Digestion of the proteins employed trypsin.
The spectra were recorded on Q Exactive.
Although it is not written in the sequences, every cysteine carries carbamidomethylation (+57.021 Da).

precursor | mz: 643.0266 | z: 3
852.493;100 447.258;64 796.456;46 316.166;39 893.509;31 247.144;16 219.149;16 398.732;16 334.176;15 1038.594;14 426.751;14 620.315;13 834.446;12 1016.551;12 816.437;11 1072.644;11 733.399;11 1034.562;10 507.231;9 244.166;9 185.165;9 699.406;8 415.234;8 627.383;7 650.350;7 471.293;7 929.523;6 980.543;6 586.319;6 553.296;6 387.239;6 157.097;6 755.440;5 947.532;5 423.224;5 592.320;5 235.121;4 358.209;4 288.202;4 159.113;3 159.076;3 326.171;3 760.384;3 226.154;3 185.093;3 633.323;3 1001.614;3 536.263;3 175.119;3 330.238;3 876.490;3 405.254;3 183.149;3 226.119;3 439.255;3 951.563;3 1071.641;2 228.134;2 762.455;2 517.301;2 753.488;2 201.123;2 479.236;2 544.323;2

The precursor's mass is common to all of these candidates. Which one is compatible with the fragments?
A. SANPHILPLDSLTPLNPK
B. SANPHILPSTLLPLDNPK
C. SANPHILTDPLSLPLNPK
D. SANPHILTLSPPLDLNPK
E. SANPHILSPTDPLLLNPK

SANPHILTLSPPLDLNPK, labeled D. Counting the matched b and y ions gives 7 for A, 9 for B, 8 for C, 17 for D and 7 for E.

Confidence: near certain
Peak annotations: y8(2+) 447.258; y7 796.456; y8 893.509; y7(2+) 398.732; b6 620.315; b8 834.446; b10-H2O 1016.551; b8-H2O 816.437; b7 733.399; b10 1034.562; b5 507.231; y2 244.166; y6 699.406; internal PPLDLN 650.350; y4 471.293; b9-H2O 929.523; y9 980.543; y5 586.319; internal PLDLN 553.296; internal SP-CO 157.097; b9 947.532; internal PPLD 423.224; a6 592.320; y3 358.209; b2 159.076; internal PLD 326.171; y2-H2O 226.154; internal SP 185.093; y8-NH3 876.490; internal PLDL 439.255; internal LN 228.134; internal LS 201.123; a5 479.236